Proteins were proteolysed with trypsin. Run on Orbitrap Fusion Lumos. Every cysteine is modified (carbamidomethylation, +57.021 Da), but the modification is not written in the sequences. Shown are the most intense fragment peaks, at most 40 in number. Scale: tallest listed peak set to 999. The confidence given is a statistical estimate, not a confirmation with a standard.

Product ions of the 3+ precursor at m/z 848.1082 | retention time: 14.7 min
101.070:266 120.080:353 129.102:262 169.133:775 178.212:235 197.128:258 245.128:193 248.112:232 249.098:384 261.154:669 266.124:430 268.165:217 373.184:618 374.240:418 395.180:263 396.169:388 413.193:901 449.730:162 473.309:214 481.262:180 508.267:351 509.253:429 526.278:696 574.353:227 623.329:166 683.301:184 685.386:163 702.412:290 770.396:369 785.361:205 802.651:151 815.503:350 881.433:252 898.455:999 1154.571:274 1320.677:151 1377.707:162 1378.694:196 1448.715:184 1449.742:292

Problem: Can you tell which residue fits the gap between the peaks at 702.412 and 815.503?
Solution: The observed gap, 113.091, agrees with the residue mass of leucine or isoleucine (L/I), 113.084.

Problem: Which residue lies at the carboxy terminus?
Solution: Lysine [K].

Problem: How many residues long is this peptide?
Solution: 22 residues long.

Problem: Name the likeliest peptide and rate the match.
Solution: QHFIPFQPVAGENDFLQTVINK - 0.99

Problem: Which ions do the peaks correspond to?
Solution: 101.070 = a1, 120.080 = imm. F, 129.102 = y1-H2O, 169.133 = PV-CO internal, 197.128 = PV internal, 245.128 = PF internal, 248.112 = b2-H2O, 249.098 = b2-NH3, 261.154 = y2, 266.124 = b2, 268.165 = PVA internal, 373.184 = PFQ internal, 374.240 = y3, 395.180 = b3-H2O, 396.169 = b3-NH3, 413.193 = b3, 449.730 = b7++, 473.309 = y4, 508.267 = b4-H2O, 509.253 = b4-NH3, 526.278 = b4, 574.353 = y5, 623.329 = b5, 685.386 = y6-NH3, 702.412 = y6, 770.396 = b6, 815.503 = y7, 881.433 = b7-NH3, 898.455 = b7, 1320.677 = y11, 1377.707 = y12, 1448.715 = y13